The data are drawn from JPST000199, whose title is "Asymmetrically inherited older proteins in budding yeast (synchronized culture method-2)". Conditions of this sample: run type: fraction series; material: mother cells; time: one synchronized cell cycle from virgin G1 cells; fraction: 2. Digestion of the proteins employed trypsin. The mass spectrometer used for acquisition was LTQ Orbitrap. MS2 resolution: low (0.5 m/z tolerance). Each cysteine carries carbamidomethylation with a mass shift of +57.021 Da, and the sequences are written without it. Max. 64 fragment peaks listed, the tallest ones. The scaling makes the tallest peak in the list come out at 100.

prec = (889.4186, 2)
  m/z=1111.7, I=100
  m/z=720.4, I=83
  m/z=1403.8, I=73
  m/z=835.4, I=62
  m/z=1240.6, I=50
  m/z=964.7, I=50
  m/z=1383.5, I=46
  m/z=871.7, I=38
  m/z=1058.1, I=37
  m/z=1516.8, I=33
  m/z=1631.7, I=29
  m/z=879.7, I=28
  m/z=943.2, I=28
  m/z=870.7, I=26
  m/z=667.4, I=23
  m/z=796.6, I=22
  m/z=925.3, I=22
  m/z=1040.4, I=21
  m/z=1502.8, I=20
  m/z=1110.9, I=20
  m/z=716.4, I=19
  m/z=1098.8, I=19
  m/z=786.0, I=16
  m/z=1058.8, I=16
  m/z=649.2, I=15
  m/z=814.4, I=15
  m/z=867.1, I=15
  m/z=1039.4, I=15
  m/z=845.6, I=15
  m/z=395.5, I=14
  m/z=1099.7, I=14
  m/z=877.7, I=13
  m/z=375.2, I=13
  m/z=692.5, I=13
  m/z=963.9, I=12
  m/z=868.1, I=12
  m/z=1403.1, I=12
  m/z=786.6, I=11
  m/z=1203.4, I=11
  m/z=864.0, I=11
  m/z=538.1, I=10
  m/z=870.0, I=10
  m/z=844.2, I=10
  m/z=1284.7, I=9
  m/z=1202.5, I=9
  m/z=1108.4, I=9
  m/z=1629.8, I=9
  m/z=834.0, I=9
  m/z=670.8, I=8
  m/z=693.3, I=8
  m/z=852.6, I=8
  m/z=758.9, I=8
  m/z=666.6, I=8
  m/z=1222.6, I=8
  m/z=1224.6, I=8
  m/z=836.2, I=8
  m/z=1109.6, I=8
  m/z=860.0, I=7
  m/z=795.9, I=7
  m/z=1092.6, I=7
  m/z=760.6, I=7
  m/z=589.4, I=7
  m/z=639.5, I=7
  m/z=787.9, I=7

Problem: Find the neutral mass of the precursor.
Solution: Subtract 1.00728 from the m/z and multiply the result by 2: 1776.823 Da.

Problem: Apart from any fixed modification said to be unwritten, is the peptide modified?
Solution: Yes. Modification(s): a heavy SILAC label on K14.

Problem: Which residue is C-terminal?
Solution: Lysine (K)

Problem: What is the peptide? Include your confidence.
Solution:
* TCIYEFEDPEVLEK[Label:13C(6)] (confident, 99%)

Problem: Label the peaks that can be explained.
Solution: 1111.7: y9, 720.4: y6, 1403.8: y11, 835.4: y7, 1240.6: y10, 964.7: y8, 1383.5: b11, 1058.1: b8, 1516.8: y12, 667.4: b5, 925.3: b7-H2O, 1040.4: b8-H2O, 649.2: b5-H2O, 814.4: b6, 395.5: y3, 375.2: b3, 538.1: b4, 1284.7: b10, 758.9: y12 2+, 1222.6: y10-H2O, 639.5: a5

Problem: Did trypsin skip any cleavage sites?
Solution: Zero.